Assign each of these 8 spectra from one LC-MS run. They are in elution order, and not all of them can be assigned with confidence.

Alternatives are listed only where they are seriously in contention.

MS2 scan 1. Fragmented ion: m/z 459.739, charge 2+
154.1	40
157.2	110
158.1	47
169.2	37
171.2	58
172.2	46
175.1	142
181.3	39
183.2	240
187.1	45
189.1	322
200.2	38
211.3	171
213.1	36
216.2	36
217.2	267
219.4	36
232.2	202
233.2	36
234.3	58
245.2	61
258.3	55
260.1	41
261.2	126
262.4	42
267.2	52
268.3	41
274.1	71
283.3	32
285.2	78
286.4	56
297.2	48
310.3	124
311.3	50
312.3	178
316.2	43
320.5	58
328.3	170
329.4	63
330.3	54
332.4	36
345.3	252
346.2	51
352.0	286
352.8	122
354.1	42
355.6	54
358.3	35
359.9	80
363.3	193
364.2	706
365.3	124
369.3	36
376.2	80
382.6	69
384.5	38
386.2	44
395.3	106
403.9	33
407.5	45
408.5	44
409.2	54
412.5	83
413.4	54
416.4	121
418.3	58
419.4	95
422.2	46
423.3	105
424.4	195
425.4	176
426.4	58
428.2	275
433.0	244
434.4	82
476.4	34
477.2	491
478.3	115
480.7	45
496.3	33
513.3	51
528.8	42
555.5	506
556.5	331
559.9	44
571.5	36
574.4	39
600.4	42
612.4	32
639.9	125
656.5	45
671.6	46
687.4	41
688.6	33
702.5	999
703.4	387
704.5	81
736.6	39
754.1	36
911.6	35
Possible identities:
* SQ(+0.98)M(+15.99)LPLGR (confidence 98%)
Bond coverage: 7 of 7; Observed mass: 917.463 Da
Fragment matches:
157.2 y1-18
175.1 y1
189.1 a2
200.2 b2-17
217.2 b2
232.2 y2
328.3 y3-17
345.3 y3
352.0 y6^2+
364.2 b3
365.3 b3 iso1
416.4 y7^2+
477.2 b4
478.3 b4 iso1
555.5 y5
574.4 b5
687.4 b6
702.5 y6
703.4 y6 iso1

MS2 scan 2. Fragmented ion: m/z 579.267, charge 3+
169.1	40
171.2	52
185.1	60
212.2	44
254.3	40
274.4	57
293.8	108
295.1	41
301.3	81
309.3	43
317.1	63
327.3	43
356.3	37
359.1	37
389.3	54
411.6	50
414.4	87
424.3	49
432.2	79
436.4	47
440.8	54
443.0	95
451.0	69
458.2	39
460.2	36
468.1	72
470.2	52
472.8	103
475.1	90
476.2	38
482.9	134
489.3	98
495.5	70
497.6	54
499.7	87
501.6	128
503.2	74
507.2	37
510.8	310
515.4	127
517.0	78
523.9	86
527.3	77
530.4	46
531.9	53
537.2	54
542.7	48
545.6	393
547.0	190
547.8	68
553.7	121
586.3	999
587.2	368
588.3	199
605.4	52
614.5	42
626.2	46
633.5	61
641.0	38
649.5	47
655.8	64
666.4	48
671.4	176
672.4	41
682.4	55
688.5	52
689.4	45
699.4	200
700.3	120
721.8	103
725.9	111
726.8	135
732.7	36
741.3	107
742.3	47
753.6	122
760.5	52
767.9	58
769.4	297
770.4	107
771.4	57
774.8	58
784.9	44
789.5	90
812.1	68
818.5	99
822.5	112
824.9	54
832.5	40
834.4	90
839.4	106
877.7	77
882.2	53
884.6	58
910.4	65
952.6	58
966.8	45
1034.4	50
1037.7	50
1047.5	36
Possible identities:
* TPSC(+57.02)DQYK(+57.02)LPGC(+57.02)PR (confidence 90%)
Bond coverage: 9 of 13; Observed mass: 1734.779 Da
Fragment matches:
293.8 y5^2+
432.2 y3
443.0 y7^2+
489.3 y4
545.6 y13^3+
586.3 y5
587.2 y5 iso1
671.4 b6-18
672.4 b6-18 iso1
699.4 y6
725.9 y11^2+
769.4 y12^2+
834.4 b7-18
884.6 y7
1047.5 y8

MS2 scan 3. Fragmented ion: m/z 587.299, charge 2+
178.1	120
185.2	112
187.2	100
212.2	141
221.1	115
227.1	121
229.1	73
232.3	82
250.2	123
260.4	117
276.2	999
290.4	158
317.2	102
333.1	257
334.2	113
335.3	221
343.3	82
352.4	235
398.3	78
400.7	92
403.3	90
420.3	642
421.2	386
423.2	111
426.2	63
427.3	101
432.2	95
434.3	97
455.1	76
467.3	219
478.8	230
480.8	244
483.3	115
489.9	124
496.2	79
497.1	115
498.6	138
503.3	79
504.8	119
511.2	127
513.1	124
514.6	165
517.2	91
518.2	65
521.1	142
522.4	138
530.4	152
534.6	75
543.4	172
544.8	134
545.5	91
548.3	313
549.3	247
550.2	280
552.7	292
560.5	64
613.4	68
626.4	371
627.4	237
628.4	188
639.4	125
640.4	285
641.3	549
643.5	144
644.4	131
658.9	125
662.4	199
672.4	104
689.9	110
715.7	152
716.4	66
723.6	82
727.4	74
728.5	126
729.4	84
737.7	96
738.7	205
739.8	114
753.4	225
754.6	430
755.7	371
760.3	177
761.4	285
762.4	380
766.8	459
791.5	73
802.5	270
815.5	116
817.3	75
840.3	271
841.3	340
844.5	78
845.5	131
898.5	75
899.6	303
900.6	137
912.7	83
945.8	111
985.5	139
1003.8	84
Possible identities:
* DIK(+57.02)VIQSGPC(+57.02) (confidence 70%)
* another sequence or form (confidence 30%)
Observed mass: 1172.583 Da
Fragment matches:
229.1 b2
276.2 y2
333.1 y3
420.3 y4
496.2 b4-17
548.3 y5
626.4 b5
754.6 b6
760.3 y7
841.3 b7
898.5 b8
945.8 y8

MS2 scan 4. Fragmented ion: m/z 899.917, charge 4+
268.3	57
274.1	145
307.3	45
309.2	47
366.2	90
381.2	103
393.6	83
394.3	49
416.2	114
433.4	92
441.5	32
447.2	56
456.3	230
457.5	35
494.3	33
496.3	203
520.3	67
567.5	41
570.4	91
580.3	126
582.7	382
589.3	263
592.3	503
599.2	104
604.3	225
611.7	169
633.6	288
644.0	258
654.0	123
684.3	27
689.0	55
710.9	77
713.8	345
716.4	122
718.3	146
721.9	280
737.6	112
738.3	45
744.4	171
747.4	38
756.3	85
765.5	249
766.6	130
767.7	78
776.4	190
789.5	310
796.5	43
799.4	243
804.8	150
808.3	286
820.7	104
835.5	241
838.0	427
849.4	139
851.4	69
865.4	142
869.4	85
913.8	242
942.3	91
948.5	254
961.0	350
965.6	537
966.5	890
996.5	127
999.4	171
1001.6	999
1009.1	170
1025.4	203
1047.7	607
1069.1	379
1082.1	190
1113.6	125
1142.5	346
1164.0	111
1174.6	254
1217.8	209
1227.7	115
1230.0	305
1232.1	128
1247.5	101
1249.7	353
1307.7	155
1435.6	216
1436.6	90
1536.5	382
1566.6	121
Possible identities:
* TLLEGEESRM(+15.99)SGEC(+57.02)APN(+0.98)VSVSVSTSHTTISGGGSR (confidence 70%)
* TLLEGEESRM(+15.99)SGEC(+57.02)APNVSVSVSTSHTTISGGGSR at M+1 (confidence 15%)
* another sequence or form (confidence 15%)
Organism: Homo sapiens; Observed mass: 3595.639 Da
Fragment matches, assuming the first:
416.2 y5-17
433.4 y5
496.3 b5-18
520.3 y6
654.0 b12^2+
716.4 y8-18
718.3 b13^2+
744.4 a7
835.5 y9
913.8 y27^3+
1001.6 y21^2+
1047.7 y31^3+
1174.6 y24^2+
1247.5 y13
1249.7 b11
1435.6 b13
1436.6 b13 iso1

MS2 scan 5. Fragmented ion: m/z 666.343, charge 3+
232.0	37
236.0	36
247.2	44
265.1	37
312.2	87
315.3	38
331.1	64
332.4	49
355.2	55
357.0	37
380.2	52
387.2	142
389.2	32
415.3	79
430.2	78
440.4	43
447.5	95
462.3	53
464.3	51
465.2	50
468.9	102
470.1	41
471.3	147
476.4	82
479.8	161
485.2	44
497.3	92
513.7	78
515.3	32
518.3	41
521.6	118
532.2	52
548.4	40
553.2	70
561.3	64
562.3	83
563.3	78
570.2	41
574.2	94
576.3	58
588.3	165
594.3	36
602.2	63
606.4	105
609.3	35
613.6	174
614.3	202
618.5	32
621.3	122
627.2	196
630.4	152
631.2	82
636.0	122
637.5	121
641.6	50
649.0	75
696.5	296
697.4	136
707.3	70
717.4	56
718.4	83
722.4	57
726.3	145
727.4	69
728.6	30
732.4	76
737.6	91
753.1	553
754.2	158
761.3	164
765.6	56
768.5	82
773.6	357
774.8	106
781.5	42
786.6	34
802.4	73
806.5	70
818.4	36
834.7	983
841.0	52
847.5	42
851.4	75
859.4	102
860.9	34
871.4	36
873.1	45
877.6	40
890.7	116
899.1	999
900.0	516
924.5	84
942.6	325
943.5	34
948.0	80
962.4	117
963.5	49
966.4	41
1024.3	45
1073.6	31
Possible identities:
* LSEYLDIQYVPPEM(+15.99)RK (confidence 65%)
* LSEYLDIQYVP(+15.99)PEMRK (confidence 5%)
* another sequence or form (confidence 30%)
Observed mass: 1996.007 Da
Fragment matches, assuming the first:
312.2 b3-18
606.4 b5
696.5 y11^2+
753.1 y12^2+
773.6 y6
834.7 b7 or y13^2+
899.1 y14^2+
942.6 y15^2+
962.4 b8
963.5 b8 iso1

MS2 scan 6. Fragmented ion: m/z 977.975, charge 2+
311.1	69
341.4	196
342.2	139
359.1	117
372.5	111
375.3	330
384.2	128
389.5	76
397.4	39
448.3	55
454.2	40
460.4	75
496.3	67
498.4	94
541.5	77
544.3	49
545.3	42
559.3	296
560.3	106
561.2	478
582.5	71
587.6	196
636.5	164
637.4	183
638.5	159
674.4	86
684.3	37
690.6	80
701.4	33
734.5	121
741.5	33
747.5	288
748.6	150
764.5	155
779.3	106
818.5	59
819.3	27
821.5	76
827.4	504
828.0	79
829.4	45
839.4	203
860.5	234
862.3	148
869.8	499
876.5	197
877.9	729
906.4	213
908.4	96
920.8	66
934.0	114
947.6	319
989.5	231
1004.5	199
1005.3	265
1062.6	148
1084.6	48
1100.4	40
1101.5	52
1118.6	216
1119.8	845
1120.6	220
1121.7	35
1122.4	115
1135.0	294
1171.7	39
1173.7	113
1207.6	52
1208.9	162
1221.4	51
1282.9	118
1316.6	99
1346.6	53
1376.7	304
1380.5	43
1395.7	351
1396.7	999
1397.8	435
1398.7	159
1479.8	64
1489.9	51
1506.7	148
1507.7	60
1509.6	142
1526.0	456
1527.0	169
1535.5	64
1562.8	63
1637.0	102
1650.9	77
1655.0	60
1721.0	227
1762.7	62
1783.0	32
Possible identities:
* SITKEN(+0.98)YNQEWWSLR (confidence 50%)
* SITKENYNQ(+0.98)EWWSLR (confidence 25%)
* SITKENYN(+0.98)QEWWSLR (confidence 25%)
Observed mass: 1953.935 Da
Fragment matches, assuming the first:
375.3 y3
541.5 b5-18
544.3 y4-17
559.3 b5
560.3 b5 iso1
561.2 y4
674.4 b6
747.5 y5
748.6 y5 iso1
818.5 y12-18^2+
827.4 y12^2+
876.5 y6
877.9 y13^2+
1004.5 y7
1062.6 b9-17
1101.5 y8-17
1118.6 y8
1376.7 b11-18
1396.7 y10
1397.8 y10 iso1
1562.8 b12-18
1650.9 b13-17
1762.7 b14-18

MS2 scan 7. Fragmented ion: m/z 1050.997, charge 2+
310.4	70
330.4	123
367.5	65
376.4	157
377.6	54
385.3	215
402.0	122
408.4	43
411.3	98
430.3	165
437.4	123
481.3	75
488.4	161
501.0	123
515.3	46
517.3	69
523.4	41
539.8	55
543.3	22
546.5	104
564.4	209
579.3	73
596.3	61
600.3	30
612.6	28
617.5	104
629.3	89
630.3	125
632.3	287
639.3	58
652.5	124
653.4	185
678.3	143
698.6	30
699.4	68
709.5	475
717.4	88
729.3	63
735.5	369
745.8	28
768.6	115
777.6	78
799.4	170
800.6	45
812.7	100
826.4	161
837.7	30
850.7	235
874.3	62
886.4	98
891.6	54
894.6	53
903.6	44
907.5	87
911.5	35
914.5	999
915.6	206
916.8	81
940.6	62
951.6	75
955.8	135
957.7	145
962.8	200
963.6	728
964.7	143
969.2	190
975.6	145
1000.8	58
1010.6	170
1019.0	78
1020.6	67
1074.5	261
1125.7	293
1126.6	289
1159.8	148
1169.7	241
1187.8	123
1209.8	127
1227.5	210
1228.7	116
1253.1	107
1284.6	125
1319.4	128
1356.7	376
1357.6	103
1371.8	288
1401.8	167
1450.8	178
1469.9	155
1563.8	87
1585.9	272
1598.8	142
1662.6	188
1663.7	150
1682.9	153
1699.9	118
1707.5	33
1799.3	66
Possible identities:
* SSGGIDDIETVIN(+0.98)M(+15.99)LYNSR (confidence 60%)
* SSGGIDDIETVINM(+15.99)LYN(+0.98)SR (confidence 35%)
Observed mass: 2099.979 Da
Fragment matches, assuming the first:
376.4 y3
517.3 b6
632.3 b7
652.5 y5
717.4 a8
735.5 y12^2+
799.4 y6
800.6 y6 iso1
850.7 y14^2+
874.3 b9
914.5 y7
915.6 y7 iso1
975.6 b10
1074.5 b11
1126.6 y9
1169.7 b12-18
1227.5 y10
1228.7 y10 iso1
1284.6 b13-18
1356.7 y11
1357.6 y11 iso1
1469.9 y12
1699.9 y14

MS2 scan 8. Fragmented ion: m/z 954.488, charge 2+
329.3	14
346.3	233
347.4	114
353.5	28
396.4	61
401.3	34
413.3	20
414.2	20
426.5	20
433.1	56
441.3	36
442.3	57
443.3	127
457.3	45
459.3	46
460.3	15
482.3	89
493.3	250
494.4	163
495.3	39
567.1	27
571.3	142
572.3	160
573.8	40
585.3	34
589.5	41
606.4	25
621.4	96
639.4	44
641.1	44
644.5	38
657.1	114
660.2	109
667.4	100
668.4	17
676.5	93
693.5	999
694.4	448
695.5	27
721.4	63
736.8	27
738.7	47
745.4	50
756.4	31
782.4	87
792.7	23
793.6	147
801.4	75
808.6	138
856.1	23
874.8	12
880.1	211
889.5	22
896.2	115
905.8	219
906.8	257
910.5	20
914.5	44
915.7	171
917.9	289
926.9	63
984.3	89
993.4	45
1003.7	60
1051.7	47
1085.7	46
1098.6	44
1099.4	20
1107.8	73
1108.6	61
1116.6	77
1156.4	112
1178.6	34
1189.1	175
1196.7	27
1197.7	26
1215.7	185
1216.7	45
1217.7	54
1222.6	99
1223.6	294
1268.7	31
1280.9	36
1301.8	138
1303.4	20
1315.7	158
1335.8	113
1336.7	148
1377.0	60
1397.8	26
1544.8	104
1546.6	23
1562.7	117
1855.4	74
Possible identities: no confident match
Observed mass: 1906.961 Da

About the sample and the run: The sample analysed here came from Sus scrofa domesticus. The study characterises the proteomes of boar epididymal spermatozoa, ejaculated spermatozoa and seminal plasma to identify seminal plasma proteins bound to ejaculated sperm. Pooled samples from several boars were separated by SDS-PAGE into 20 gel bands each, and each band was analysed by nanoLC-MS/MS, in technical triplicate for the sperm samples. The sample: strain: Pietrain; material: epididymal spermatozoa; health: mature fertile; fraction: gel band 20; extract: SDS extraction, SDS-PAGE in-gel tryptic digest. Proteolysis was carried out with trypsin. Fragmentation by CID; spectra measured on LTQ Orbitrap Velos. Fragment masses are of low resolution, good to about 0.5 m/z.